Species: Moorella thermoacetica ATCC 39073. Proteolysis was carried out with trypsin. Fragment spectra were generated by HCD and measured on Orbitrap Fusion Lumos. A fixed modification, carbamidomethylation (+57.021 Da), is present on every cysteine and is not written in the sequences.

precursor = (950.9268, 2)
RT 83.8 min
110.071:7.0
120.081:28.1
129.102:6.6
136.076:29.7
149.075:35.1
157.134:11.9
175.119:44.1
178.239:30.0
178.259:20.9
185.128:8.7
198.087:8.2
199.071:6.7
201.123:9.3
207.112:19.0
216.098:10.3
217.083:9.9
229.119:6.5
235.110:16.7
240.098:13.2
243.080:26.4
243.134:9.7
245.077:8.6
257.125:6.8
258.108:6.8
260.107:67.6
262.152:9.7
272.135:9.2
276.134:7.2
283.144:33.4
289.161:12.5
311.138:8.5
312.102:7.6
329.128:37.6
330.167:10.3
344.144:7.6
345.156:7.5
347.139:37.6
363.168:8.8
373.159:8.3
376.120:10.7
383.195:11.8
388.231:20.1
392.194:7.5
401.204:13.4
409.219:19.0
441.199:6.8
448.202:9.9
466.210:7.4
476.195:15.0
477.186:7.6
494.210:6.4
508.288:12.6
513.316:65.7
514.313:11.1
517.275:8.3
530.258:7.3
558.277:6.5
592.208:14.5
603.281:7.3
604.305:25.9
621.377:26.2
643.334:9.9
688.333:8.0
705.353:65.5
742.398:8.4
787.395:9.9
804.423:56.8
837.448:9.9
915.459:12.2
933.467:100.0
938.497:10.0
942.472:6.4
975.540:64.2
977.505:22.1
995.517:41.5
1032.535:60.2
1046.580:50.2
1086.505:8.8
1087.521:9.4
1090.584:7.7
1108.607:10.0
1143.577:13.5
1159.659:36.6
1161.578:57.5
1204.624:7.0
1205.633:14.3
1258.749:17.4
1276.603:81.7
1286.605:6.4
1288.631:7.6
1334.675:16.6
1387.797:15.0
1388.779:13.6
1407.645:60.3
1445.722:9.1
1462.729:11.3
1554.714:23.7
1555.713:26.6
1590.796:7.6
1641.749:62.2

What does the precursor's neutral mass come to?
Mass (neutral) 1899.839 Da, computed as (m/z − 1.00728) × 2.

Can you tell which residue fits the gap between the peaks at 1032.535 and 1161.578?
The gap amounts to 129.043; the matching residue is glutamate (E) at residue mass 129.043.

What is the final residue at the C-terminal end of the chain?
Arginine, i.e. R.

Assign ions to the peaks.
175.119 → y1 +R
289.161 → y2 +N
388.231 → y3 +V
517.275 → y4 +E
604.305 → y5 +S
705.353 → y6 +T
804.423 → y7 +V
933.467 → y8 +E
1032.535 → y9 +V
1161.578 → y10 +E
1276.603 → y11 +D
1407.645 → y12 +M
1554.714 → y13 +F
1641.749 → y14 +S
260.107 → b2 +MQ
347.139 → b3 +S
494.210 → b4 +F
272.135 → y2-NH3
688.333 → y6-NH3
787.395 → y7-NH3
915.459 → y8-H2O
1143.577 → y10-H2O
243.080 → b2-NH3
329.128 → b3-H2O
476.195 → b4-H2O
477.186 → b4-NH3
466.210 → a4
198.087 → internal QS-H2O
199.071 → internal SE-H2O
201.123 → internal VT
207.112 → internal SF-CO
216.098 → internal QS
217.083 → internal SE
229.119 → internal EV
235.110 → internal SF
245.077 → internal DE
330.167 → internal EVT
344.144 → internal DEV
345.156 → internal QSF-H2O
363.168 → internal QSF
376.120 → internal MDE
120.081 → Imm-F
1555.713 → y13 isotope

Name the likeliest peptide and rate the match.
MQSFMDEVEVTSEVNR
Est. probability: 99%

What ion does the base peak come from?
m/z 933.467 corresponds to y8, i.e. the last 8 residues (EVTSEVNR), charge 1+.